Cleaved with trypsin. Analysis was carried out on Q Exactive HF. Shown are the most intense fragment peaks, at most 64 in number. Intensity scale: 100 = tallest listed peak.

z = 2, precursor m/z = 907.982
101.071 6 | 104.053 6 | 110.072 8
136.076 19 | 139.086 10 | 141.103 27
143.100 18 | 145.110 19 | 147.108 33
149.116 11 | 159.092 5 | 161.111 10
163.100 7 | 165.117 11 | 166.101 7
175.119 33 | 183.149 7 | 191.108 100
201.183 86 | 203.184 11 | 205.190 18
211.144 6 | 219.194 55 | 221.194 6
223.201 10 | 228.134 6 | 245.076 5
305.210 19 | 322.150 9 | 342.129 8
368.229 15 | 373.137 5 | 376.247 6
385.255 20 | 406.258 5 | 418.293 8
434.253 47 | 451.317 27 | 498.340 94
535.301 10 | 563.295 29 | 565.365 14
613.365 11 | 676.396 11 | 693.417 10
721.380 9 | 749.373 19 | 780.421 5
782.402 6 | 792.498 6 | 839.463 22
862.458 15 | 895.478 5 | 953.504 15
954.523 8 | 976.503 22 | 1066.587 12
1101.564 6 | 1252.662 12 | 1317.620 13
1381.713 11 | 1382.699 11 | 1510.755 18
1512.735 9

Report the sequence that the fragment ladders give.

The precursor at m/z 907.982 with charge 2+ has a neutral mass of 1813.949 Da.

y ions, from the C-terminus, starting at water plus a proton (19.018):
y1 175.119: +156.101 = R
y3 385.255: +210.136 = a gap, perhaps L/I + P
y4 498.340: +113.085 = L/I
y5 613.365: +115.025 = D
y7 839.463: +226.098 = a gap, perhaps E + P
y8 953.504: +114.041 = N
y9 1066.587: +113.083 = L/I
y10 1252.662: +186.075 = W
y11 1381.713: +129.051 = E
What is left from the last y ion to MH+: 433.24 = E with the terminal +304.21

b series, N-terminal residue first, counted from a proton (1.007):
b1 434.253: +433.246 = E with the terminal +304.21
b2 563.295: +129.042 = E
b3 749.373: +186.078 = W
b4 862.458: +113.085 = L/I
b5 976.503: +114.045 = N
b ion 1317.620: +341.117 = an unresolved gap

These singly charged ions give only part of the sequence: [iTRAQ8plex]-EEWLN<gap 226.098>DL<gap 210.136>R. Each L may be isoleucine.

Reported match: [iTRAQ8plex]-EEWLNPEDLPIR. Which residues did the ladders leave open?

226.098 = PE (calculated 226.095)
210.136 = PI (calculated 210.137)
Whole peptide: calculated 1813.952 Da, measured 1813.949.

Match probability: 99%
Interpreted peaks: 175.119 y1 +R | 385.255 y3 +PI | 498.340 y4 +L | 613.365 y5 +D | 839.463 y7 +PE | 953.504 y8 +N | 1066.587 y9 +L | 1252.662 y10 +W | 1381.713 y11 +E | 434.253 b1 +[iTRAQ8plex]-E | 563.295 b2 +E | 749.373 b3 +W | 862.458 b4 +L | 976.503 b5 +N | 1317.620 b8 +PED | 368.229 y3-NH3 | 1510.755 b10-NH3 | 406.258 a1 | 535.301 a2 | 721.380 a3 | 342.129 int PED | 159.092 imm(W) | 305.210 cleaved tag